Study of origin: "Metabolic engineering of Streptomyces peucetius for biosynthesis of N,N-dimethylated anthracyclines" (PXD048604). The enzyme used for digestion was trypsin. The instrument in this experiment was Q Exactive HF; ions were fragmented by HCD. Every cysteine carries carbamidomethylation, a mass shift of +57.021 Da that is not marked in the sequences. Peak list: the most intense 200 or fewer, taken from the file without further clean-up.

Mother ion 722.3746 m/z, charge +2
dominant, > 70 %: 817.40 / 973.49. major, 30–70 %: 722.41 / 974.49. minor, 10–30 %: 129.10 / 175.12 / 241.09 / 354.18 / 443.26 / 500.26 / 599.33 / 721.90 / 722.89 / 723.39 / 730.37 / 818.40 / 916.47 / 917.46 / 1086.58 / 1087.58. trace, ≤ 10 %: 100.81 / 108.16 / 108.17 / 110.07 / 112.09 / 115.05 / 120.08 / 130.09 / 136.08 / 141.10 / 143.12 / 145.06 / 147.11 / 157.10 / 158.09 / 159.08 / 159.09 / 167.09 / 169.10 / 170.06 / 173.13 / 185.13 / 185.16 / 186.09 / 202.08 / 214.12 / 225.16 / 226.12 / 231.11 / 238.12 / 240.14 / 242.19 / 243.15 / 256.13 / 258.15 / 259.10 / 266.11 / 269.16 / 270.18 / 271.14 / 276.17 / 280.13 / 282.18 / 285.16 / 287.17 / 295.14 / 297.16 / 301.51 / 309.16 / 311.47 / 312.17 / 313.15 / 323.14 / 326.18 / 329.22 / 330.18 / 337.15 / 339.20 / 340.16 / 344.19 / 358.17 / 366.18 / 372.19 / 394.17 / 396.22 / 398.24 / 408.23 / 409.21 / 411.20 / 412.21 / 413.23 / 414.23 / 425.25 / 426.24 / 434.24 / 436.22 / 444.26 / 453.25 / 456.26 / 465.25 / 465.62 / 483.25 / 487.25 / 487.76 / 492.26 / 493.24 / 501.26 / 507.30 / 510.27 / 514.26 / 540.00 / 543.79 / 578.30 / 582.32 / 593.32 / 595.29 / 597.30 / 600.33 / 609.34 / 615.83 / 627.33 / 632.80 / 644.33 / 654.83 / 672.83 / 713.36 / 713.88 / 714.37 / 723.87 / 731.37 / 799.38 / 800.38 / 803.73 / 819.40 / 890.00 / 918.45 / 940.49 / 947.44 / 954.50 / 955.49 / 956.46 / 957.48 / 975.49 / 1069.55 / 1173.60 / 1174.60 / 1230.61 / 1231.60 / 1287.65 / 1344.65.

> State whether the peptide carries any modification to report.
The answer is no.

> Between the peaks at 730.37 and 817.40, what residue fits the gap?
With a residue mass of 87.03, serine (S) matches the gap of 87.03.

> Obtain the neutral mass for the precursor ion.
1442.735 Da, obtained as 2 × (m/z − 1.00728).

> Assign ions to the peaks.
| m/z | ion |
|---|---|
| 973.49 | y9 |
| 817.40 | y7 |
| 974.49 | y9 isotope |
| 818.40 | y7 isotope |
| 500.26 | y4 |
| 916.47 | y8 |
| 1086.58 | y10 |
| 175.12 | y1 |
| 730.37 | y6 |
| 599.33 | y5 |
| 1087.58 | y10 isotope |
| 129.10 | a2 |
| 413.23 | y3 |
| 276.17 | y2 |
| 1173.60 | y11 |
| 340.16 | b5-18 |
| 975.49 | y9 2nd isotope |
| 510.27 | b7-18 |
| 453.25 | b6-18 |
| 731.37 | y6 isotope |
| 259.10 | int. GGGS |
| 157.10 | b2 |
| 501.26 | y4 isotope |
| 819.40 | y7 2nd isotope |
| 672.83 | y14^2 |
| 800.38 | y7-17 |
| 110.07 | immonium H |
| 600.33 | y5 isotope |
| 955.49 | y9-18 |
| 644.33 | y13^2 |
| 487.25 | y9^2 |
| 1174.60 | y11 isotope |
| 799.38 | y7-18 |
| 240.14 | int. GSL-18 |
| 956.46 | y9-17 |
| 271.14 | b4 |
| 202.08 | int. GGS |
| 1344.65 | y14 |
| 330.18 | a5 |
| 258.15 | int. GSL |
| 409.21 | y7^2 |
| 270.18 | int. LGV |
| 1287.65 | y13 |
| 714.37 | b9 |
| 115.05 | int. GG |
| 243.15 | a4 |
| 1230.61 | y12 |
| 578.30 | y11-18^2 |
| 713.36 | p-18^2 |
| 543.79 | y10^2 |
| 1069.55 | y10-17 |
| 609.34 | b8-18 |
| 214.12 | b3 |
| 615.83 | y12^2 |
| 145.06 | int. GS |
| 414.23 | y3 isotope |
| 358.17 | b5 |
| 158.09 | y1-17 |
| 112.09 | immonium R-17 |

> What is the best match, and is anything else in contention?
VGGGSLGVSMVSHTR
Probability: 0.99

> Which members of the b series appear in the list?
b2, b3, b4, b5 and b9.

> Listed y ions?
y1, y2, y3, y4, y5, y6, y7, y8, y9, y10, y11, y12, y13 and y14.

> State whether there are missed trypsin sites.
None were missed.